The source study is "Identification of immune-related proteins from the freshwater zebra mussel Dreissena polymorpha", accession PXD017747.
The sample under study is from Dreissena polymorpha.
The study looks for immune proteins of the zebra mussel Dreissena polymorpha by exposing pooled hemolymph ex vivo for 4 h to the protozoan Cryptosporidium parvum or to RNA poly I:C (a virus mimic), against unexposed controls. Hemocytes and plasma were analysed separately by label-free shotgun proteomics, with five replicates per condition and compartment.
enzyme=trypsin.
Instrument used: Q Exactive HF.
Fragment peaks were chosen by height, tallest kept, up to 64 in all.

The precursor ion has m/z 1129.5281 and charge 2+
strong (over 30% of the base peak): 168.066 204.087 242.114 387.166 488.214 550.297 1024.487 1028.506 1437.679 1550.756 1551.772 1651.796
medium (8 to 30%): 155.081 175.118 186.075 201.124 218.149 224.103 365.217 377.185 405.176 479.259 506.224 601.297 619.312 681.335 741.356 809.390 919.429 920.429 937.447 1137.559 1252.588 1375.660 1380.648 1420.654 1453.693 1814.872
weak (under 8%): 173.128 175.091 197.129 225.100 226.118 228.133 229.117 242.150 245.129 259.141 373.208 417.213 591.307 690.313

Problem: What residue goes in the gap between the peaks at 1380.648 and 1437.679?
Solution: The observed gap, 57.031, agrees with the residue mass of glycine (G), 57.021.

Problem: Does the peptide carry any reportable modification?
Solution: Nope.

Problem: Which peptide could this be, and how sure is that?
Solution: AMPGSYTIGQDLSQQMANFAK
ID confidence: near certain, 99%
Lower-ranked matches: none

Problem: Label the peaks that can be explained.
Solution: y13 (1437.679), y19^2 (1028.506), y14 13C (1551.772), y14 (1550.756), internal PGS (242.114), y5 (550.297), y9 (1024.487), y15 (1651.796), y6 (681.335), y11 (1252.588), y4 (479.259), y3 (365.217), y13-NH3 (1420.654), internal PGSY (405.176), y7 (809.390), y10 (1137.559), y8 (937.447), y2 (218.149), y8-NH3 (920.429), internal PGS-H2O (224.103), y2-NH3 (201.124), y12 (1380.648), internal PG (155.081), y16 (1814.872), internal PGSYT (506.224), a2 (175.091), internal DL (229.117)